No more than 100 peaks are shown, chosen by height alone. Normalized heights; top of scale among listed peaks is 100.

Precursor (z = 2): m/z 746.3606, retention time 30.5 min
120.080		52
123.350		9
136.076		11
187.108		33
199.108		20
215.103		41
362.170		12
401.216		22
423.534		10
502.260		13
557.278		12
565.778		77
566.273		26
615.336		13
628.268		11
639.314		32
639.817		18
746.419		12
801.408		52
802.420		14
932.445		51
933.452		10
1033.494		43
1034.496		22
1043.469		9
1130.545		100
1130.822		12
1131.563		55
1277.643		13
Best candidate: DVFPTMGELTPER
Probability correct: 99%
Modified residues: none
Elemental formula: C65H102N16O22S
Mass error: -0.6 ppm
Backbone bonds with an ion: 8 of 12
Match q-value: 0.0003
Residues whose order the peaks leave open: D1-V2, G7-E8, P11-R13
Assigned peaks:
  120.080 imm F
  187.108 a2
  199.108 int(PT)
  215.103 b2
  362.170 b3
  401.216 y3
  502.260 y4
  565.778 y10^2
  615.336 y5
  639.314 y11^2
  639.817 y11^2 iso1
  801.408 y7
  932.445 y8
  933.452 y8 iso1
  1033.494 y9
  1034.496 y9 iso1
  1130.545 y10

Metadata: The analysed material came from Eubacterium maltosivorans. Experimental condition: material: cells; medium: basal medium with 2.5 g/L peptone and 2.5 g/L yeast extract; treatment: carnitine; dose: 20 mM; time: late exponential phase. Digestion enzyme: trypsin. For these measurements the instrument was Orbitrap Exploris 480 and fragmentation was done by HCD.